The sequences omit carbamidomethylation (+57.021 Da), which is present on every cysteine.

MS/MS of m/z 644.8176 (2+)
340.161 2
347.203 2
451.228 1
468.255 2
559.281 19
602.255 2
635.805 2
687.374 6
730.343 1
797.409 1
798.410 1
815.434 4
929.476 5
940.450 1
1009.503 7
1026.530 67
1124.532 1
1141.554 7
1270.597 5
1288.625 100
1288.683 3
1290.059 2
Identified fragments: 1288.625: precursor, 1026.530: y9, 559.281: y5, 1009.503: y9-NH3, 1141.554: y10, 687.374: y6, 929.476: y8, 815.434: y7, 602.255: b5, 340.161: internal PNQ, 635.805: precursor-H2O++, 468.255: internal PNQK, 347.203: y3, 1124.532: y10-NH3, 798.410: y7-NH3, 730.343: b6
Plausible peptides:
  FDPNQKPDTAR, confident, 99%
Molecular formula: C55H85N17O19
Theoretical neutral mass: 1287.6208 Da
Precursor mass error: -0.1 ppm

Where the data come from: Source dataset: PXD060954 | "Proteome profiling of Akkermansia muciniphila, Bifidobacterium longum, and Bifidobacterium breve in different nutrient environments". Taxon: Akkermansia muciniphila ATCC BAA-835. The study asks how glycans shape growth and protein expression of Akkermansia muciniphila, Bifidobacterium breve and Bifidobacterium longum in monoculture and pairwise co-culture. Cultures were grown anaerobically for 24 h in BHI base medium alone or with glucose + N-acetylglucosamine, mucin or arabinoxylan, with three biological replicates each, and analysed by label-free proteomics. Sample details: strain: ATCC BAA-835; treatment: monoculture; medium: BHI base medium; material: cell pellet; time: 24 h. Protease for the digest: trypsin. The instrument used was timsTOF Pro.